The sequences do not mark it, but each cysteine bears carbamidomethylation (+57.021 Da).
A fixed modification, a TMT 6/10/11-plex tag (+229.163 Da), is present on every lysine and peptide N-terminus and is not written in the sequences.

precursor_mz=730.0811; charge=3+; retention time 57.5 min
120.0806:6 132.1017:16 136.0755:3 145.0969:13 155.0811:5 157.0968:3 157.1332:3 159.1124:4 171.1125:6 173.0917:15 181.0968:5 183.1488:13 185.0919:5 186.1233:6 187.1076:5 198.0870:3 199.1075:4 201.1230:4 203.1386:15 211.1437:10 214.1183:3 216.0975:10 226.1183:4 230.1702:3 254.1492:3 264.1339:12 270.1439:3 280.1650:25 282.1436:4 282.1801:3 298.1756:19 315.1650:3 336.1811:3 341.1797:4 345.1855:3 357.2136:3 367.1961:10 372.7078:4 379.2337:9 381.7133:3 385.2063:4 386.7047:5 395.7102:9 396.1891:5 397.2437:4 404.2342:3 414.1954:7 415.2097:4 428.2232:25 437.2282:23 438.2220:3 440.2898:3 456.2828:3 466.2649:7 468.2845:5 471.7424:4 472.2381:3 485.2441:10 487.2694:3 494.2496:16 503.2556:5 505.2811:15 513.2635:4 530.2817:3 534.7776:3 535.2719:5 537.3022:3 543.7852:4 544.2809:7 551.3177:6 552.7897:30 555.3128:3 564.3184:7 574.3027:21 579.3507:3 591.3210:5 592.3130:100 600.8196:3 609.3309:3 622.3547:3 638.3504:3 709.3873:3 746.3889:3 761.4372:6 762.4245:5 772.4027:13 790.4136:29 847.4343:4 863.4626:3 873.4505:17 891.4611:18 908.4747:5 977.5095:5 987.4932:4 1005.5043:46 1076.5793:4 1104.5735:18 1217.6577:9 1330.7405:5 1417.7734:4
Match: SSTSPTTNVLLSPLSVATAL - 99%
Chemical formula: C93[13C]4H167N22[15N]O33 | Theoretical neutral mass: 2187.2201 Da | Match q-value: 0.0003 | Taxon: Homo sapiens | Precursor neutral mass: 2187.221 Da | Peptide ends: one end was not made by the enzyme | Order not fixed by the main ion series: S1-S2, P5-T6, P13-T18
Marked peaks:
y1 132.1017
y2 203.1386
b2 404.2342
b3 505.2811
b4 592.3130
b6 790.4136
b7 891.4611
b8 1005.5043
b9 1104.5735
b10 1217.6577
b11 1330.7405
b12 1417.7734
y4-H2O 357.2136
y5-H2O 456.2828
b3-H2O 487.2694
b4-H2O 574.3027
b6-H2O 772.4027
b7-H2O 873.4505
b8-H2O 987.4932
a4 564.3184
a7 863.4626
a8 977.5095
a9 1076.5793
internal LSP-H2O 280.1650
internal LSP 298.1756
internal TNV 315.1650
internal SPLS 385.2063
internal PLSV 397.2437
internal PTTN 414.1954
internal NVLL 440.2898
internal PLSVA 468.2845
internal PTTNV 513.2635
whole tag 230.1702

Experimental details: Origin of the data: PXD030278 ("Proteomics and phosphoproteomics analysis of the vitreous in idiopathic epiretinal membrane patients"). This one is from Homo sapiens. The sample: material: vitreous humor. The digest was prepared with trypsin. Fragment spectra were generated by HCD and measured on Orbitrap Exploris 480.